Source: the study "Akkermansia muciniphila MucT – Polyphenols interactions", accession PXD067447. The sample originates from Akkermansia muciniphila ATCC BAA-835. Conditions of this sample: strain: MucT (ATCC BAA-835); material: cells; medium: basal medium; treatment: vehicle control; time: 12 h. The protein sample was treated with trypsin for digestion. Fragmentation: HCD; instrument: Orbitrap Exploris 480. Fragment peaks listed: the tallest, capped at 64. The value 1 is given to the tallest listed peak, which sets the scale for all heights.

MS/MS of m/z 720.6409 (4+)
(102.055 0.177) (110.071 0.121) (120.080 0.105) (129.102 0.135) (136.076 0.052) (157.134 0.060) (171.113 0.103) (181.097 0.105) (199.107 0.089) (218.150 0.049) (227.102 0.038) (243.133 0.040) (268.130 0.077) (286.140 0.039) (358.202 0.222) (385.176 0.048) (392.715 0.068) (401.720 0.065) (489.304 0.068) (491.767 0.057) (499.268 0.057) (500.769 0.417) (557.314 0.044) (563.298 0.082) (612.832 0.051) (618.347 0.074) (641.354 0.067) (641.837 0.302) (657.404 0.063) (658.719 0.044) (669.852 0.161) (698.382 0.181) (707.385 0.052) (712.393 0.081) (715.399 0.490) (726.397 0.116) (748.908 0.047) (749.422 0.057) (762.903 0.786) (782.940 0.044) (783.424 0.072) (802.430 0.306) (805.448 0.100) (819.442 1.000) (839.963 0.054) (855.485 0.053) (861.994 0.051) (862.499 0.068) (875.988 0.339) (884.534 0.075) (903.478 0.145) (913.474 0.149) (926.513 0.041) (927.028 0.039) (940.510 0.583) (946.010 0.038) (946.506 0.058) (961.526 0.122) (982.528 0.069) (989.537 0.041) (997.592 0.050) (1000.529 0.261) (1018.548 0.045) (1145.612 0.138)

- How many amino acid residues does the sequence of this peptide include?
  Residue count: 27.

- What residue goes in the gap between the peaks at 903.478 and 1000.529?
  With a residue mass of 97.053, proline (P) matches the gap of 97.051.

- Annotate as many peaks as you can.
  y2 at 218.150, y5 at 489.304, y6 at 618.347, y7 at 715.399, y7++ at 358.202, y8 at 802.430, y8++ at 401.720, y9 at 903.478, y10 at 1000.529, y10++ at 500.769, y18++ at 946.010, b11 at 1145.612, b12++ at 641.837, b13++ at 698.382, b14++ at 762.903, b15++ at 819.442, b16++ at 875.988, b17++ at 940.510, y1-H2O at 129.102, y8-H2O++ at 392.715, y10-H2O at 982.528, y10-H2O++ at 491.767, y12-H2O++ at 612.832, b2-NH3++ at 120.080, VA internal at 171.113, PT-H2O internal at 181.097, PT internal at 199.107, EP internal at 227.102, IE internal at 243.133, DVA internal at 286.140, Imm-E at 102.055, Imm-H at 110.071, y18++ iso1 at 946.506

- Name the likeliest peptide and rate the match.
  VRVAMFDVAGVHIELLEPTSPESAIAK (almost certain)